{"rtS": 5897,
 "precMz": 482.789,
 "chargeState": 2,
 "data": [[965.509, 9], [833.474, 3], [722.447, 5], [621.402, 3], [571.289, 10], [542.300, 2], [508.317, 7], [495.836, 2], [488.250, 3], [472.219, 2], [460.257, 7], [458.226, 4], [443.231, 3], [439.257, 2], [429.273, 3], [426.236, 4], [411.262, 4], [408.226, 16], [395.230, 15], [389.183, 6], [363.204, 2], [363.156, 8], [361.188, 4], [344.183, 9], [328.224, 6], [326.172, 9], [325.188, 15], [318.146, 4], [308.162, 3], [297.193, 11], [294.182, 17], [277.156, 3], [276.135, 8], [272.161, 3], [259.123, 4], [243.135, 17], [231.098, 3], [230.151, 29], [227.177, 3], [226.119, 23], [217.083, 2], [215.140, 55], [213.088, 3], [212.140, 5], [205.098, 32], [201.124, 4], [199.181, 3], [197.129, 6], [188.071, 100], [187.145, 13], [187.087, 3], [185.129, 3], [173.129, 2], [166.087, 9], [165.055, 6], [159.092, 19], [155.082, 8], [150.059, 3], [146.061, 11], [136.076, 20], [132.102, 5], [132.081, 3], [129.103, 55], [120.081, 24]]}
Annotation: {"y1": 166.087, "y2": 294.182, "y3": 395.230, "y4": 508.317, "y5": 621.402, "y6": 722.447, "b2": 243.135, "b3": 344.183, "y2-NH3": 277.156, "y7-H2O": 833.474, "b3-H2O": 326.172, "b4-H2O": 439.257, "a2": 215.140, "int(TLI)": 328.224, "int(TLIT)": 429.273, "immonium F": 120.081}
Plausible peptides:
1. LETLITKF - confident
Chemical formula: C46H77N9O13
Cleavages seen: 6 of 7
Protein match: F-box only protein 8 (FBXO8, Q9NRD0)
Protein positions: 231-238
Precursor neutral mass: 963.563 Da
Order not shown by the fragments: L1-E2

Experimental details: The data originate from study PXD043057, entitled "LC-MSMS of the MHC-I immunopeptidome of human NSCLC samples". The sample was prepared from Homo sapiens. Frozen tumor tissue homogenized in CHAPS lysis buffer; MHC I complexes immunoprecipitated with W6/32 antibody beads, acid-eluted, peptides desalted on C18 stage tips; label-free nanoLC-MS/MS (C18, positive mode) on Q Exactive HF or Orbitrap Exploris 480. Recorded for this sample: material: lung tumor tissue; clinical group: non-small cell lung carcinoma; extract: MHC class I immunoprecipitation (W6/32), eluted peptides. No protease step here; the peptides were measured undigested.